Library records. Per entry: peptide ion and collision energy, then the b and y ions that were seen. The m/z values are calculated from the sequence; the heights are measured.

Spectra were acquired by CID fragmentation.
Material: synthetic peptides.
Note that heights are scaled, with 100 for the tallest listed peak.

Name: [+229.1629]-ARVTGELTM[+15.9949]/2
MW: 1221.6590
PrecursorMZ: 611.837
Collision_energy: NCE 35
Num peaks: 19
267.101 12 y2
301.207 2 b1
329.216 1 b4++
357.727 3 b5++
380.185 3 y3
422.248 46 b6++
457.308 4 b2
478.790 30 b7++
529.314 100 b8++
556.377 4 b3
566.249 3 y5
657.424 3 b4
667.297 2 y6
714.446 3 b5
766.365 1 y7
843.489 21 b6
922.466 2 y8
956.573 29 b7
1057.620 16 b8

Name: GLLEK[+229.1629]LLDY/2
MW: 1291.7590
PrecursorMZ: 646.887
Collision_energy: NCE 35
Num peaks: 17
284.197 2 b3
297.108 9 y2
385.752 3 b5++
410.192 4 y3
413.239 2 b4
442.294 21 b6++
498.836 48 b7++
505.292 2 y6++
523.276 6 y4
556.350 100 b8++
561.834 5 y7++
770.497 15 b5
880.534 4 y5
883.581 16 b6
996.665 14 b7
1009.577 3 y6
1111.692 1 b8

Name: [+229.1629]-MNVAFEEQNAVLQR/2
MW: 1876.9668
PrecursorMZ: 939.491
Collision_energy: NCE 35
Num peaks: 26
303.178 3 y2
361.211 23 b1
416.262 13 y3
475.254 58 b2
515.330 10 y4
574.322 57 b3
586.367 11 y5
617.315 6 y10++
645.359 69 b4
700.410 15 y6
792.428 46 b5
828.469 47 y7
921.470 48 b6
957.511 50 y8
1050.513 44 b7
1086.554 45 y9
1178.571 17 b8
1233.622 71 y10
1292.614 15 b9
1304.659 100 y11
1363.651 24 b10
1403.728 24 y12
1462.720 34 b11
1517.771 47 y13
1575.804 15 b12
1703.862 20 b13

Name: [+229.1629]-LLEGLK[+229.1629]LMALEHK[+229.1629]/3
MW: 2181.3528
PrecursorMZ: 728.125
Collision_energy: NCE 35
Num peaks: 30
257.171 3 y2++
343.254 24 b1
376.276 41 y1
378.234 2 y4++
413.753 2 y5++
456.338 14 b2
479.273 3 y6++
513.335 62 y2
556.876 41 b6++
585.381 32 b3
613.418 60 b7++
642.402 39 b4
678.938 81 b8++
714.444 100 y8++
755.486 33 b5
770.986 53 y9++
799.497 64 y10++
826.498 34 y5
835.520 72 b11++
864.018 35 y11++
904.049 18 b12++
920.560 51 y12++
957.539 22 y6
1070.623 14 y7
1112.744 7 b6
1225.828 4 b7
1356.869 3 b8
1427.906 4 b9
1540.990 1 b10
1670.033 7 b11

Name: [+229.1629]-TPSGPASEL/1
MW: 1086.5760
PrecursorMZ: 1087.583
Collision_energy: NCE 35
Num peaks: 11
331.218 7 b1
515.303 11 b3
516.266 8 y5
572.324 14 b4
573.288 12 y6
660.320 2 y7
669.377 2 b5
740.414 17 b6
757.373 100 y8
827.446 20 b7
956.489 60 b8

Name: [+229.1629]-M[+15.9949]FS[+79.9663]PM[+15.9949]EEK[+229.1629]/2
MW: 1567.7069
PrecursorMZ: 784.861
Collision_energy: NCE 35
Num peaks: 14
376.276 19 y1
377.206 10 b1
505.318 27 y2
523.227 1 y6++
524.274 6 b2
596.762 2 y7++
634.361 5 y3
691.272 3 b3
878.449 100 y5
935.361 2 b5
1045.447 4 y6
1064.403 8 b6
1192.516 5 y7
1193.446 10 b7

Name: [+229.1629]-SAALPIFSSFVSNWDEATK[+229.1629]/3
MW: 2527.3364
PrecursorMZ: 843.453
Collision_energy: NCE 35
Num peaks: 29
376.276 100 y1
459.276 10 b3
477.323 19 y2
489.758 9 y6++
548.361 31 y3
572.361 47 b4
590.296 10 y8++
639.830 12 y9++
669.413 12 b5
677.403 14 y4
713.364 7 y10++
756.880 7 y11++
782.497 29 b6
792.430 47 y5
800.396 7 y12++
873.930 2 y13++
929.566 19 b7
930.472 3 y14++
978.509 21 y6
1016.598 5 b8
1071.059 3 y17++
1092.552 50 y7
1103.630 7 b9
1179.584 43 y8
1250.698 9 b10
1278.653 7 y9
1349.767 12 b11
1436.799 3 b12
1550.842 2 b13

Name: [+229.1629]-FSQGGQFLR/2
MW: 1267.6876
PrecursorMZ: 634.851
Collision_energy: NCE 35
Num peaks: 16
288.203 9 y2
377.239 33 b1
435.271 16 y3
446.735 2 y8++
464.271 19 b2
563.330 5 y4
592.329 40 b3
620.352 20 y5
649.351 13 b4
677.373 31 y6
706.372 14 b5
805.432 24 y7
834.431 90 b6
892.464 100 y8
981.499 73 b7
1094.583 61 b8

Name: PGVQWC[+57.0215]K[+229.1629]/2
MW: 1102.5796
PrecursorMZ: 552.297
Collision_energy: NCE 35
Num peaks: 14
155.081 1 b2
254.150 16 b3
376.276 40 y1
382.208 28 b4
425.726 3 y4++
475.260 4 y5++
503.771 1 y6++
536.306 81 y2
568.288 11 b5
722.386 100 y3
728.318 5 b6
850.444 29 y4
949.513 4 y5
1006.534 4 y6